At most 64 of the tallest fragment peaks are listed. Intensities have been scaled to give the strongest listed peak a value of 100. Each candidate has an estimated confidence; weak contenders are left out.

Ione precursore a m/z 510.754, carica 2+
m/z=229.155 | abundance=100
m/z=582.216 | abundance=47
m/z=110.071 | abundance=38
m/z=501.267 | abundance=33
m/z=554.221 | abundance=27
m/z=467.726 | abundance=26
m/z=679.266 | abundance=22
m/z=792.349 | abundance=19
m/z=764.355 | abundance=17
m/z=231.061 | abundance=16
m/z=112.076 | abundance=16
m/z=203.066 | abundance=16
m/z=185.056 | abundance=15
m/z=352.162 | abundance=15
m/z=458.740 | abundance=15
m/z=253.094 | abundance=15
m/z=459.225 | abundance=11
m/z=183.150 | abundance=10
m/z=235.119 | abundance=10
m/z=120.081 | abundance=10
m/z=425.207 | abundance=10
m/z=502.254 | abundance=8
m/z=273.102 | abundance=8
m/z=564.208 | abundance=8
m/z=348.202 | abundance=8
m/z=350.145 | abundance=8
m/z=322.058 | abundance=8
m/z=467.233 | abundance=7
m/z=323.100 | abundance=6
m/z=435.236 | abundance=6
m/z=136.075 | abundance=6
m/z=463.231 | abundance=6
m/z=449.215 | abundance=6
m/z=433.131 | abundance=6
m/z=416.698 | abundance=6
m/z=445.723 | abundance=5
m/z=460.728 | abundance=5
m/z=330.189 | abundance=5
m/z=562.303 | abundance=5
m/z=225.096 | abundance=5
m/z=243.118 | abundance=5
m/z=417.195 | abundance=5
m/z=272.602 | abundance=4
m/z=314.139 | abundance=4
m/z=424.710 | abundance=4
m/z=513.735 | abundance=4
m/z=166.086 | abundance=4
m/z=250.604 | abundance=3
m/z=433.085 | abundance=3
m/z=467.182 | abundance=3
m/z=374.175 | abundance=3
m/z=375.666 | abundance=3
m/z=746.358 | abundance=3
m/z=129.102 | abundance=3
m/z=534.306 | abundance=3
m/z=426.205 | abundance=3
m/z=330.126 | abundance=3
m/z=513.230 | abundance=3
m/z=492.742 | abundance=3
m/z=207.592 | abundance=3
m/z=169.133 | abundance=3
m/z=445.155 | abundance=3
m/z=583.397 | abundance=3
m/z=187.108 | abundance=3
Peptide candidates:
#1 DDVDHPLPI - firm
Modifications: none
Formula: C45H69N11O16
Intensity explained: 52%
Bonds covered: 6 of 8
Protein: Src kinase-associated phosphoprotein 2 (SKAP2, O75563)
Protein positions: 238-246
Taxon: Homo sapiens
Order taken from the database: P8-I9
Ion assignments:
229.155 y(2)
231.061 b(2)
330.126 b(3)
445.155 b(4)
582.216 b(5)
679.266 b(6)
792.349 b(7)
564.208 b(5)-H2O
203.066 a(2)
554.221 a(5)
764.355 a(7)
348.202 internal HPL
350.145 internal DHP
352.162 internal VDH
449.215 internal VDHP
463.231 internal DHPL
110.071 imm. H

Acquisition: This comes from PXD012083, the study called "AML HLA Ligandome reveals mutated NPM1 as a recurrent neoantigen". Species: Homo sapiens. Recorded for this sample: material: peripheral blood mononuclear cells; clinical group: acute myeloid leukemia; extract: HLA-bound peptides (immunoprecipitation). The workflow contained no protease digestion step. The fragments were produced by HCD.